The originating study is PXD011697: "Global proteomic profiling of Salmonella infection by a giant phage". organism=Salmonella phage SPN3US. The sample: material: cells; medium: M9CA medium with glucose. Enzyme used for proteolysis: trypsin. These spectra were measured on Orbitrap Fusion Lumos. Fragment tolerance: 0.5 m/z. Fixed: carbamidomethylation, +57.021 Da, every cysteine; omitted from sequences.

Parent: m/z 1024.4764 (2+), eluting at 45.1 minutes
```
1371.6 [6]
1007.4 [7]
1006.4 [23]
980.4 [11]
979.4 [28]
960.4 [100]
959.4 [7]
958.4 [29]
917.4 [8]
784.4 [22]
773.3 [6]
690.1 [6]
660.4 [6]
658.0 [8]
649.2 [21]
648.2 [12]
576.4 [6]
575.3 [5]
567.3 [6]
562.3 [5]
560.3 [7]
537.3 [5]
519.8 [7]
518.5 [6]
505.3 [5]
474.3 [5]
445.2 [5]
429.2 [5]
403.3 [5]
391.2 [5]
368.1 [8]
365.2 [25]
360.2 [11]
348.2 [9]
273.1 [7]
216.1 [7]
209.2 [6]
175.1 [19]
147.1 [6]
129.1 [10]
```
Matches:
* SQGSM(ox)AVTYKPLSDSDW(kyn)R - probable
Mods: oxidation on M5 and oxidation to kynurenine on W17
Mass error: +3.2 ppm
Bonds covered: 8 of 17
Residues whose order the peaks leave open: S1-Q2, M5-V7, T8-K10, P11-D14, S15-D16
Peak labels: 979.4 is y8; 365.2 is y2; 649.2 is a7; 175.1 is y1; 360.2 is b4; 980.4 is y8 isotope; 348.2 is y2-NH3; 917.4 is y16++; 560.3 is b6-H2O; 273.1 is b3; 216.1 is b2; 567.3 is y4; 1371.6 is y11